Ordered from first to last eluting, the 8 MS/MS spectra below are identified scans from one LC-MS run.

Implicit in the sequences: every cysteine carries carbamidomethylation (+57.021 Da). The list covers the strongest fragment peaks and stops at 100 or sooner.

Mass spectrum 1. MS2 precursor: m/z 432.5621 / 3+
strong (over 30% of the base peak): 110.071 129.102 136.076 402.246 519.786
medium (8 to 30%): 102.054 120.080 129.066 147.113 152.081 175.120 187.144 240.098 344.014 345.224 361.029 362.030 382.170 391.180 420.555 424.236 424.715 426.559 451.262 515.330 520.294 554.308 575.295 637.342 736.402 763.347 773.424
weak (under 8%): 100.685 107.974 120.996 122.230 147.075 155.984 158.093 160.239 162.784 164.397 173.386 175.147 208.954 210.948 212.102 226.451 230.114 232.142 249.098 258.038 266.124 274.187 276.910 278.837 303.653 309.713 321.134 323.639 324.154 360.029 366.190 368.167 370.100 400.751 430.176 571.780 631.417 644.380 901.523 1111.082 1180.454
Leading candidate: (ac)-SQHKEELGAVR 99%
Protein's organism: Homo sapiens
Measured neutral mass: 1294.664 Da
Stretches of unproven order: S1-Q2
Assigned peaks: 102.05 (a1), 110.07 (imm(H)), 129.07 (internal GA), 158.09 (y1-NH3), 175.12 (y1), 230.11 (a2), 240.10 (b2-H2O), 266.12 (internal QH), 274.19 (y2), 345.22 (y3), 382.17 (b6-H2O++), 391.18 (b6++), 402.25 (y4), 426.56 (parent-H2O+++), 451.26 (y8++), 515.33 (y5), 519.79 (y9++), 575.30 (y10-NH3++), 644.38 (y6), 763.35 (b6-H2O), 773.42 (y7), 901.52 (y8)

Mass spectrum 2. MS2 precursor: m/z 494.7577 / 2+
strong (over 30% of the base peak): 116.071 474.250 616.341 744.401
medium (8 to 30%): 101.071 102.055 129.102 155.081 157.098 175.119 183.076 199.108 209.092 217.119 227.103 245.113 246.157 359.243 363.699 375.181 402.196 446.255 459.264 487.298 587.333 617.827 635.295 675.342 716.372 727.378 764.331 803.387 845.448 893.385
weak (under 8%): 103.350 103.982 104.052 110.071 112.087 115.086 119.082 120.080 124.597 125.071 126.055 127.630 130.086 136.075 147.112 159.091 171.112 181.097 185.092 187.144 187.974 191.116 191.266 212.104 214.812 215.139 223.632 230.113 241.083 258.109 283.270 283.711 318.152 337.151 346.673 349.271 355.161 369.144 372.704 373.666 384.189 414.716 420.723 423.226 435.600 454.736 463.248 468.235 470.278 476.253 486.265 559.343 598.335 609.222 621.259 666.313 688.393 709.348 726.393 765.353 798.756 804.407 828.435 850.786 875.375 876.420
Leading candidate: (ac)-TTQEQLAR 99%
Protein's organism: Homo sapiens
Measured neutral mass: 987.501 Da
Stretches of unproven order: none
Assigned peaks: 101.07 (imm(Q)), 102.06 (imm(E)), 112.09 (imm(R-NH3)), 116.07 (a1), 175.12 (y1), 212.10 (internal TQ-H2O), 217.12 (a2), 227.10 (b2-H2O), 230.11 (internal TQ), 245.11 (b2), 246.16 (y2), 258.11 (internal QE), 355.16 (b3-H2O), 359.24 (y3), 363.70 (y6-H2O++), 372.70 (y6++), 414.72 (y7-NH3++), 423.23 (y7++), 487.30 (y4), 598.34 (y5-H2O), 616.34 (y5), 726.39 (y6-H2O), 727.38 (y6-NH3), 744.40 (y6), 845.45 (y7)

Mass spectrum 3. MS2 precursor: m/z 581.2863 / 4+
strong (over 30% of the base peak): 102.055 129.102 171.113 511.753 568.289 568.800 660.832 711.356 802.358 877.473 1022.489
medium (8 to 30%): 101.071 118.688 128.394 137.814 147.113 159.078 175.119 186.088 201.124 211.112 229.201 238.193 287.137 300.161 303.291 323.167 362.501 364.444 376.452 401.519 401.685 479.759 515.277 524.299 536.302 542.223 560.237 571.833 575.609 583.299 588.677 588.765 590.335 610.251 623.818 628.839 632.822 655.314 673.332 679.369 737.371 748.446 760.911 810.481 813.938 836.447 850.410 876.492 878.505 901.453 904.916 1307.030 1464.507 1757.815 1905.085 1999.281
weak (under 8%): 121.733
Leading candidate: GDKDGSLEVTGQLGEVM(ox)KESAR 90%
Protein's organism: Homo sapiens
Measured neutral mass: 2321.116 Da
Stretches of unproven order: G1-S6, L7-E8, G11-Q12, G14-V16, K18-A21
Assigned peaks: 101.07 (imm(Q)), 102.06 (imm(E)), 175.12 (y1), 287.14 (internal TGQ), 401.69 (b8++), 511.75 (y9++), 542.22 (b6-H2O), 560.24 (b6), 568.29 (y10++), 590.34 (y5), 623.82 (y11-NH3++), 628.84 (y12-CH4SO++), 655.31 (b7-H2O), 660.83 (y12++), 711.36 (y13++), 737.37 (y6), 802.36 (b8), 1022.49 (y9)

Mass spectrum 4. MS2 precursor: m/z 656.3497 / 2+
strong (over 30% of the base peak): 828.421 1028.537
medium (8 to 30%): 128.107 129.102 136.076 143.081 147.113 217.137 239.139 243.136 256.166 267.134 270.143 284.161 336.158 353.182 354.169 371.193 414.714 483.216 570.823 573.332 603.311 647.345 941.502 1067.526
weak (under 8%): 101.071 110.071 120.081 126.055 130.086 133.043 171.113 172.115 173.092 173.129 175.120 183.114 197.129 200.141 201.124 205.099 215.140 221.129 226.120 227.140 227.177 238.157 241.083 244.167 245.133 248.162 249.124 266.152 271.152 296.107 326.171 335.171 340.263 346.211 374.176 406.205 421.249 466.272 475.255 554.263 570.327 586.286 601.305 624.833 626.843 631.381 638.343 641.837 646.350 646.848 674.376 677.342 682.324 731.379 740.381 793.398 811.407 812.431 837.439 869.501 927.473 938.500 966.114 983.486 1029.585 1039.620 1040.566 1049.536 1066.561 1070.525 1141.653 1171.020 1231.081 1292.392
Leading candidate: (ac)-QLSLPQQEAQK 99%
Protein's organism: Homo sapiens
Measured neutral mass: 1310.685 Da
Stretches of unproven order: Q1-L2, P5-Q6, A9-Q10
Assigned peaks: 101.07 (imm(Q)), 129.10 (y1-H2O), 130.09 (y1-NH3), 143.08 (a1), 147.11 (y1), 173.13 (internal LS-CO), 183.11 (internal LS-H2O), 201.12 (internal LS), 226.12 (internal PQ), 256.17 (a2), 266.15 (b2-H2O), 267.13 (b2-NH3), 284.16 (b2), 346.21 (y3), 353.18 (b3-H2O), 354.17 (b3-NH3), 371.19 (b3), 406.21 (y7-NH3++), 414.71 (y7++), 466.27 (b4-H2O), 475.26 (y4), 483.22 (internal PQQE), 586.29 (y5-NH3), 603.31 (y5), 647.35 (parent-H2O++), 828.42 (y7), 837.44 (b7), 941.50 (y8), 1028.54 (y9)

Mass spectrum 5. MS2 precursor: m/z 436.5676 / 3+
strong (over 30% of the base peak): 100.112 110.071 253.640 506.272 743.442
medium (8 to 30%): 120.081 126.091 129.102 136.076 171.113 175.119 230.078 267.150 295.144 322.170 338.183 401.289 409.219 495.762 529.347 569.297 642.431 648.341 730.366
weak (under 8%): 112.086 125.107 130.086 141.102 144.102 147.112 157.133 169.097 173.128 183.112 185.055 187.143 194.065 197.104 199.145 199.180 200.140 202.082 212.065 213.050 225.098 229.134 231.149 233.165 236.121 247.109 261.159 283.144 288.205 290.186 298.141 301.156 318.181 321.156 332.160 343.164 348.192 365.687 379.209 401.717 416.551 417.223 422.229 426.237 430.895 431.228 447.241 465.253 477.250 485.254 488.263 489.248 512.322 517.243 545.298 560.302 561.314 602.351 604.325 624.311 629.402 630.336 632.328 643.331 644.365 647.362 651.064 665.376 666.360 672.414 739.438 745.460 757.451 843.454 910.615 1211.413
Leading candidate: (ac)-KFFLSHPAYR 99%
Measured neutral mass: 1306.681 Da
Stretches of unproven order: none
Assigned peaks: 110.07 (imm(H)), 112.09 (imm(R-NH3)), 120.08 (imm(F)), 136.08 (imm(Y)), 141.10 (internal PA-CO), 169.10 (internal PA), 171.11 (b1), 175.12 (y1), 197.10 (internal SH-CO), 225.10 (internal SH), 233.17 (internal FL-CO), 253.64 (y4++), 261.16 (internal FL), 267.15 (internal FF-CO), 290.19 (a2), 295.14 (internal FF), 301.16 (b2-NH3), 318.18 (b2), 321.16 (y2-NH3), 322.17 (y5++), 332.16 (internal PAY), 338.18 (y2), 348.19 (internal FLS), 365.69 (y6++), 401.72 (b6++), 409.22 (y3), 422.23 (y7++), 430.90 (parent-NH3+++), 431.23 (parent-NH3+++ M+1), 447.24 (b3-H2O), 465.25 (b3), 477.25 (b8-NH3++), 485.25 (internal FLSH), 488.26 (y4-H2O), 489.25 (y4-NH3), 495.76 (y8++), 506.27 (y4), 561.31 (b4-NH3), 569.30 (y9++), 643.33 (y5), 647.36 (b5-H2O), 648.34 (b5-NH3), 730.37 (y6), 843.45 (y7)

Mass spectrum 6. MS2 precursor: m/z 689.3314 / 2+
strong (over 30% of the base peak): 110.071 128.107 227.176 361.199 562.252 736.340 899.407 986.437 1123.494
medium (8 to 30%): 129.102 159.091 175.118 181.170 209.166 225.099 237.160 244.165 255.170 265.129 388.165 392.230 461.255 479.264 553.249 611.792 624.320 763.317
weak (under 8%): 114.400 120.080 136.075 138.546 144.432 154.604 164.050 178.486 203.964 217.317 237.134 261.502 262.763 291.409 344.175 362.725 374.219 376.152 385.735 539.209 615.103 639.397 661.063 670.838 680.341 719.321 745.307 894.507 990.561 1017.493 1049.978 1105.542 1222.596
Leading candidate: (ac)-LVHSYPYDWR 99%
Protein's organism: Homo sapiens
Measured neutral mass: 1376.648 Da
Stretches of unproven order: P6-D8
Assigned peaks: 110.07 (imm(H)), 128.11 (a1), 136.08 (imm(Y)), 159.09 (imm(W)), 175.12 (y1), 225.10 (internal HS), 227.18 (a2), 237.13 (internal VH), 237.16 (b2-H2O), 255.17 (b2), 344.18 (y2-NH3), 361.20 (y2), 374.22 (b3-H2O), 376.15 (internal PYD), 388.17 (internal HSY), 392.23 (b3), 461.26 (b4-H2O), 479.26 (b4), 553.25 (y8-H2O++), 562.25 (y8++), 611.79 (y9++), 624.32 (b5-H2O), 719.32 (y5-NH3), 736.34 (y5), 899.41 (y6), 986.44 (y7), 1123.49 (y8)

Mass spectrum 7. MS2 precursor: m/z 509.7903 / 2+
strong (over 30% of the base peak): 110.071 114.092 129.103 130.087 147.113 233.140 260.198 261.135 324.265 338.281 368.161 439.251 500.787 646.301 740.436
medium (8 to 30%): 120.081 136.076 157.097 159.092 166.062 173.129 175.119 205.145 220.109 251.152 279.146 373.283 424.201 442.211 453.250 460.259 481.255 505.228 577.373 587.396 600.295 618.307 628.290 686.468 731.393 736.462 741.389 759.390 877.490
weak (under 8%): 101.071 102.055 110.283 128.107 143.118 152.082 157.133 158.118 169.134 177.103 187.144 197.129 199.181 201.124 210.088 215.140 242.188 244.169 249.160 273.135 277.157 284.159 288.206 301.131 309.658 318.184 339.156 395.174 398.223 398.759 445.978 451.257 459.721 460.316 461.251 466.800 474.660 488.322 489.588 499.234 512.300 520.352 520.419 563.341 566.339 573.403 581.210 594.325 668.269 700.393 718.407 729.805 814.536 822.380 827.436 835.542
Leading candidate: (ac)-VHYGFILK 99%
Protein's organism: Homo sapiens
Measured neutral mass: 1017.566 Da
Stretches of unproven order: none
Assigned peaks: 110.07 (imm(H)), 114.09 (a1), 120.08 (imm(F)), 129.10 (y1-H2O), 130.09 (y1-NH3), 136.08 (imm(Y)), 147.11 (y1), 242.19 (y2-H2O), 251.15 (a2), 260.20 (y2), 261.14 (b2-H2O), 273.14 (internal HY-CO), 279.15 (b2), 301.13 (internal HY), 318.18 (internal GFI), 368.16 (internal YGF), 373.28 (y3), 424.20 (b3-H2O), 439.25 (y7++), 442.21 (b3), 499.23 (b4), 500.79 (parent-H2O++), 520.35 (y4), 577.37 (y5), 618.31 (a5), 628.29 (b5-H2O), 646.30 (b5), 731.39 (a6), 740.44 (y6), 759.39 (b6), 877.49 (y7)

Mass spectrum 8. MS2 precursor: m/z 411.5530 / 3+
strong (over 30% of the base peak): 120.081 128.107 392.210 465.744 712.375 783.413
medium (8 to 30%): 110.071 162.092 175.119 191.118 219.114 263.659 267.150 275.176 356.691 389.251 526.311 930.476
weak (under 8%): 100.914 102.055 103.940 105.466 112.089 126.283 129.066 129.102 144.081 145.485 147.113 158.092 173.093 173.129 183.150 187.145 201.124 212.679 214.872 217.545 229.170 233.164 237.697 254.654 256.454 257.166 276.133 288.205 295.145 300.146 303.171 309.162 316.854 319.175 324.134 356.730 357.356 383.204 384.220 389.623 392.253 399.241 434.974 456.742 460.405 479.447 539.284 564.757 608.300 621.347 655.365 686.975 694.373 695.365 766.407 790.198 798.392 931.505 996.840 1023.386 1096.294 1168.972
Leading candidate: (ac)-LFFAGEHTIR 99%
Protein's organism: Homo sapiens
Measured neutral mass: 1231.637 Da
Stretches of unproven order: G5-E6
Assigned peaks: 102.06 (imm(E)), 110.07 (imm(H)), 112.09 (imm(R-NH3)), 120.08 (imm(F)), 128.11 (a1), 129.07 (internal AG), 158.09 (y1-NH3), 175.12 (y1), 191.12 (internal FA-CO), 219.11 (internal FA), 254.65 (y4-H2O++), 263.66 (y4++), 267.15 (internal FF-CO), 275.18 (a2), 276.13 (internal FAG), 288.21 (y2), 295.15 (internal FF), 303.17 (b2), 319.18 (y5-H2O++), 356.69 (y6++), 383.20 (y7-H2O++), 389.25 (y3), 392.21 (y7++), 456.74 (y8-H2O++), 465.74 (y8++), 526.31 (y4), 539.28 (y9++), 712.38 (y6), 783.41 (y7), 930.48 (y8)

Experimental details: Sample: Homo sapiens. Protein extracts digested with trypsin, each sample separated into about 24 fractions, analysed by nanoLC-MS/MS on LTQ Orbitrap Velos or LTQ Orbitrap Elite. enzyme=trypsin. Precursors were fragmented using HCD.